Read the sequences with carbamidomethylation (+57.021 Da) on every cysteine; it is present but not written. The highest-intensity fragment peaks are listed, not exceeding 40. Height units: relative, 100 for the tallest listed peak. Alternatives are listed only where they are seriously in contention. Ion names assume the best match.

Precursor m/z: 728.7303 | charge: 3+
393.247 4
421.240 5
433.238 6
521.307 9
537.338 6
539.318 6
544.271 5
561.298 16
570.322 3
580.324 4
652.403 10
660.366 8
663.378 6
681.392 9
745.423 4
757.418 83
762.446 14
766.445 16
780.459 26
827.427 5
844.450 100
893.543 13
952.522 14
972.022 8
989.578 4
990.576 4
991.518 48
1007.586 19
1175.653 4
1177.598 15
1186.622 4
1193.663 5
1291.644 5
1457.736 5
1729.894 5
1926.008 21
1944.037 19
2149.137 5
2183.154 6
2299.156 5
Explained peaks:
ion	m/z
b4-NH3	421.240
y4	433.238
b5	537.338
internal PVVGSV	539.318
y5-NH3	544.271
y5	561.298
y6	660.366
b7-H2O	663.378
b7	681.392
y7	757.418
b8-H2O	762.446
b8	780.459
y8-NH3	827.427
y8	844.450
b9	893.543
y18^2	972.022
b10-H2O	989.578
b10-H2O isotope	990.576
y9	991.518
b10	1007.586
b11-H2O	1175.653
y10	1177.598
b11	1193.663
y11	1291.644
y16-NH3	1729.894
y18-NH3	1926.008
Ranked matches:
1) QIPVVGSVLNWFSPVQASQK | near certain
Precursor error: -2.2 ppm; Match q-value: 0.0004; From protein: Pyridoxal-dependent decarboxylase domain-containing protein 1 (Pdxdc1, Q99K01); Protein's organism: Mus musculus; Precursor neutral mass: 2183.169 Da

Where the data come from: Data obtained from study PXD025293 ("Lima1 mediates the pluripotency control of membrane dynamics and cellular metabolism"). The biological material was derived from Mus musculus. Conditions of this sample: treatment: proximity-dependent biotinylation of Lima1 interactors; extract: anti-biotin antibody enrichment of biotinylated peptides. Protease: trypsin. The mass spectrometer used for acquisition was timsTOF Pro. Note that fragments of known charge are reported as if singly charged.